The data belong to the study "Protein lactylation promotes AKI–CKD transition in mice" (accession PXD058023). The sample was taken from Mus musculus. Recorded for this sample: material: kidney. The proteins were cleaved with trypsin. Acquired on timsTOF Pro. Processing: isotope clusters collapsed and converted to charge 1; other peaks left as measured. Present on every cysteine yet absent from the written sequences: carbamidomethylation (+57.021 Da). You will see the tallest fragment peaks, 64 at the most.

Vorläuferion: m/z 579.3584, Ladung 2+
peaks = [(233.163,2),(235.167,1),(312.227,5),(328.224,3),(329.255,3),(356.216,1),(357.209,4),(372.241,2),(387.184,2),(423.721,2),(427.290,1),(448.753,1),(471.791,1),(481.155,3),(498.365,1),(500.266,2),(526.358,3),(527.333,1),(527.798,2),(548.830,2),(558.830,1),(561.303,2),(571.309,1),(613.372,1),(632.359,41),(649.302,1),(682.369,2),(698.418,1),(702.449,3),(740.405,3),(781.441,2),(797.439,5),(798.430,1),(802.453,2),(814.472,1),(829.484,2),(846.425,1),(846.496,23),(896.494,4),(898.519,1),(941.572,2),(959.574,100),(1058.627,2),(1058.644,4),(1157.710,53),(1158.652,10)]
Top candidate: VVLK[+86.0368]GDISLK (prob. 0.90)
Elemental formula: C53H96N12O16; Calculated monoisotopic mass: 1156.7067 Da; Bonds covered: 5 of 9; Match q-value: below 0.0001; Source protein: Di-N-acetylchitobiase (Ctbs, Q8R242); Location: 86-95; Measured neutral mass: 1156.702 Da; Residues whose order the peaks leave open: G5-S8, L9-K10
Ion assignments: 312.23 [b3], 328.22 [int. LK[+86.0368]], 387.18 [int. K[+86.0368]GD], 427.29 [int. VLK[+86.0368]], 498.37 [a4], 526.36 [b4], 632.36 [y6], 846.50 [y7], 898.52 [b8], 941.57 [y8-H2O], 959.57 [y8], 1058.64 [y9], 1157.71 [precursor]